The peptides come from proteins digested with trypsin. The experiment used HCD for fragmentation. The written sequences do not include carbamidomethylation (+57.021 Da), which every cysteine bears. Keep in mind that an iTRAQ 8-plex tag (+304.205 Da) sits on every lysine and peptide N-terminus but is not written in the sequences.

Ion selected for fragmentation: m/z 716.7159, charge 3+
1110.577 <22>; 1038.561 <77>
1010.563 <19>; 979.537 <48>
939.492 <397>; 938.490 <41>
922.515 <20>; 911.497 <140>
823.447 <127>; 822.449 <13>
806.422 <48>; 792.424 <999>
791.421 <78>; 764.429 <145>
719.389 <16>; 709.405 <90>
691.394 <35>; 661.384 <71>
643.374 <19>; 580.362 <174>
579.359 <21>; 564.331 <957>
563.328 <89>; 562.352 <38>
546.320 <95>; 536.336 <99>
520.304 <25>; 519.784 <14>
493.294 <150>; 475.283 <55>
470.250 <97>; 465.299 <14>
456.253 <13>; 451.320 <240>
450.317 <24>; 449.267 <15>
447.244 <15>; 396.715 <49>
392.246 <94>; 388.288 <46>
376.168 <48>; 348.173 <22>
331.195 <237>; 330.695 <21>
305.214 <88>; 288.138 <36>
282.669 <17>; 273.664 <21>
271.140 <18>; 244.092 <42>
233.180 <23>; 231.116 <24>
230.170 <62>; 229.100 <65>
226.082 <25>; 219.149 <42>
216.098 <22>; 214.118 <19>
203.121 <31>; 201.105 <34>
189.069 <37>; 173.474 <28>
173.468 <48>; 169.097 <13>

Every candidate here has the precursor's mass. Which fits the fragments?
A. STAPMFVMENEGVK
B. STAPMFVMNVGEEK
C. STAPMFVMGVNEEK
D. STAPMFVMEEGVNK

STAPMFVMGVNEEK, labeled C.

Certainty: confident
Marked peaks: {"b5": 792.424, "b3": 564.331, "b6": 939.492, "y1": 451.320, "y2": 580.362, "b2": 493.294, "a5": 764.429, "a6": 911.497, "y4": 823.447, "a3": 536.336, "b3-H2O": 546.320, "b1": 392.246, "y3": 709.405, "whole tag": 305.214, "b7": 1038.561, "b4": 661.384, "int(PM)": 229.100, "b2-H2O": 475.283, "y4-NH3": 806.422, "int(PMF)": 376.168, "y6": 979.537, "int(NE)": 244.092, "y2-H2O": 562.352, "int(MG)": 189.069, "int(VMG)": 288.138, "y3-H2O": 691.394, "int(PM-CO)": 201.105, "int(VM-CO)": 203.121, "int(NE-H2O)": 226.082, "int(VM)": 231.116, "int(NE-CO)": 216.098, "y7": 1110.577, "y5": 922.515, "b4-H2O": 643.374, "int(VN)": 214.118, "a7": 1010.563, "int(GVN)": 271.140, "a2": 465.299, "int(AP)": 169.097}